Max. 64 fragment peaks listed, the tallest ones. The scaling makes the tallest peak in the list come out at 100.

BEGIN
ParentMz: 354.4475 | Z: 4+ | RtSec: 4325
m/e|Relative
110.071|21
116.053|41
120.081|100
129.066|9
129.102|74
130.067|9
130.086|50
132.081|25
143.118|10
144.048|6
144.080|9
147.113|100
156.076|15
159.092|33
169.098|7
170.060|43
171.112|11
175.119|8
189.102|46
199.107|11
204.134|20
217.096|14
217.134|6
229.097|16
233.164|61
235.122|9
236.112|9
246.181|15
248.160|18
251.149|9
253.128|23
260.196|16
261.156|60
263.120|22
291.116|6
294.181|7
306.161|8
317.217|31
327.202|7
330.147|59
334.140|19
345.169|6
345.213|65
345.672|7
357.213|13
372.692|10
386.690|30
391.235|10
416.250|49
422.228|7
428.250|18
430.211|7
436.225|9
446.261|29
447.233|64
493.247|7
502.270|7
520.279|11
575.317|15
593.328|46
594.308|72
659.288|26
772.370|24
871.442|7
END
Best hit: SHRYDLVNLAVK - 0.90
Mods: none
Calculated monoisotopic mass: 1413.7728 Da
Mass error: -8.4 ppm
Matched intensity: 29%
Backbone bonds with an ion: 7 of 11
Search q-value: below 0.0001
Neutral mass: 1413.761 Da
Order not fixed by the main ion series: S1-D5
Explained peaks: imm(H) = 110.07; y1-H2O = 129.10; y1-NH3 = 130.09; y1 = 147.11; y2 = 246.18; y3 = 317.22; internal LVN = 327.20; b5^2+ = 330.15; b6^2+ = 386.69; b7^2+ = 436.23; b8^2+ = 493.25; b5 = 659.29; b6 = 772.37; b7 = 871.44

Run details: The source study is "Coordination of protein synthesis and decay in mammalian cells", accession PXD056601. The sample material stems from Mus musculus. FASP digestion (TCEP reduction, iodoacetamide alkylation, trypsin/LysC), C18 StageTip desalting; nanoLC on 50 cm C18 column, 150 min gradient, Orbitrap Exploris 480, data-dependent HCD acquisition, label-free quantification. Digestion enzyme: trypsin. MS2 spectra: HCD, acquired on Orbitrap Exploris 480.